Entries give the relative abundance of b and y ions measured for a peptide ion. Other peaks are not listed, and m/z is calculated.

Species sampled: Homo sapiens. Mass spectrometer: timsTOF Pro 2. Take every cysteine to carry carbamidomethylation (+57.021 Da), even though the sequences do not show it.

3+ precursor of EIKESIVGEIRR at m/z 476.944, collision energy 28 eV
243.134 22 b2
365.222 74 y6++
421.764 16 y7++
444.304 34 y3
465.280 100 y8++
529.801 80 y9++
573.347 15 y4
587.304 36 b5
593.849 67 y10++
630.368 56 y5
729.437 17 y6
842.521 7 y7
985.520 33 b9

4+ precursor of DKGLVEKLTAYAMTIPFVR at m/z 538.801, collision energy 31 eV
257.155 70 b5++
414.235 29 b4
421.256 68 y3
518.309 100 y4
528.308 45 b10++
631.393 14 y5
635.337 32 y11++
642.346 57 b6
770.441 53 b7
1289.710 14 b12

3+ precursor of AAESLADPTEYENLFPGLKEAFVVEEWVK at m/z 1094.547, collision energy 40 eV
543.277 17 b6
658.304 53 b7
1213.618 17 y20++
1264.141 60 y21++
1370.181 71 y23++
1405.700 100 y24++
1505.758 36 y26++

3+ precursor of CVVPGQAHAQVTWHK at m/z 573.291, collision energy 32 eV
260.106 14 b2
284.172 61 y2
359.175 61 b3
435.235 85 y7++
456.228 38 b4
470.251 85 y3
503.764 78 y8++
571.299 78 y4
603.312 100 y10++
670.367 45 y5
680.349 33 y12++
729.884 81 y13++
798.426 33 y6
1006.522 14 y8
1077.559 14 y9
1262.639 14 y11

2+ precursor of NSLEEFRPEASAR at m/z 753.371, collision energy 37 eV
175.119 65 y1
404.225 98 y4
444.209 24 b4
573.251 22 b5
630.321 100 y6
720.320 22 b6
1062.533 52 y9
1102.516 70 b9
1304.659 78 y11
1331.623 28 b12

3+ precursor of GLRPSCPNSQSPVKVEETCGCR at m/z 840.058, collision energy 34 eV
327.214 12 b3
485.232 55 b9++
549.261 62 b10++
552.202 12 y4
569.753 100 y9++
641.304 13 b12++
653.249 12 y5
667.813 67 y11++
671.329 12 b6
690.838 36 b13++
882.425 34 b8
911.335 30 y7
933.462 77 b17++
969.457 29 b9
983.986 60 b18++
1010.403 48 y8
1096.480 66 y19++
1097.516 12 b10
1138.498 48 y9
1184.548 23 b11
1380.669 30 b13
1421.651 14 y12

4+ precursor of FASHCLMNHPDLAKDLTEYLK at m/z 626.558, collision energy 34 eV
423.260 33 y3
443.204 20 b4
549.734 100 b9++
552.303 11 y4
597.342 35 y10++
603.234 31 b5
653.350 25 y5
654.856 32 y11++
655.774 74 b11++
703.382 9 y12++
712.316 36 b12++
747.834 9 b13++
766.435 19 y6
881.461 41 y7
894.453 73 y15++
925.937 37 b16++
961.402 39 b8
1009.556 22 y8
1080.594 23 y9
1098.461 9 b9
1178.575 35 y20++

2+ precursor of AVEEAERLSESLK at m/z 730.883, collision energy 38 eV
300.155 85 b3
347.229 100 y3
500.235 35 b5
629.278 63 b6
676.388 16 y6
985.495 63 b9
1114.537 34 b10
1201.570 72 b11
1290.654 38 y11
1314.654 15 b12

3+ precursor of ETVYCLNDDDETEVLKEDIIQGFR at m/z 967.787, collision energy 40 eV
330.166 74 b3
379.209 14 y3
493.229 28 b4
507.267 57 y4
609.846 61 y10++
620.352 61 y5
653.260 100 b5
659.380 17 y11++
723.901 76 y12++
733.436 54 y6
766.344 54 b6
774.425 35 y13++
848.462 36 y7
896.460 38 y15++
953.973 15 y16++
977.505 83 y8
995.414 15 b8
1011.487 83 y17++
1068.508 44 y18++
1084.962 60 b18++
1125.050 46 y19++
1198.047 53 b20++
1205.066 97 y20++
1286.597 68 y21++
1317.753 14 y11
1336.131 38 y22++
1354.510 71 b11
1547.843 32 y13
1676.885 32 y14

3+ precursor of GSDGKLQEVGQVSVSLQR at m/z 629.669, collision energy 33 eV
416.262 37 y3
503.294 53 y4
558.288 40 b6
599.807 31 b12++
602.362 25 y5
665.360 39 y12++
689.394 100 y6
788.462 77 y7
815.389 10 b8
914.458 10 b9
916.521 45 y8
973.543 11 y9
1072.611 10 y10
1099.538 23 b11

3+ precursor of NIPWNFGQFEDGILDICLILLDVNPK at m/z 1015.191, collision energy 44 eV
358.208 100 y3
457.277 24 y4
572.304 58 y5
625.309 37 b5
685.388 42 y6
763.437 11 y13++
798.472 24 y7
911.556 47 y8
1024.640 32 y9
1184.671 54 y10
1408.720 27 y24++
1412.782 24 y12

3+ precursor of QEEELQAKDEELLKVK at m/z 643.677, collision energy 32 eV
246.181 40 y2
374.276 33 y3
387.151 14 b3
429.768 23 y7++
487.282 39 y8++
487.360 53 y4
516.194 25 b4
551.329 23 y9++
586.848 41 y10++
600.444 37 y5
650.877 25 y11++
707.419 100 y12++
729.487 26 y6
771.940 19 y13++
836.462 22 y14++
858.529 16 y7
891.960 14 b15++
900.983 34 y15++
973.556 20 y8
1101.651 9 y9

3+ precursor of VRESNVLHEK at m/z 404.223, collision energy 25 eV
256.177 78 b2
413.214 24 y3
526.298 24 y4
586.294 54 b5
685.363 93 b6
798.447 100 b7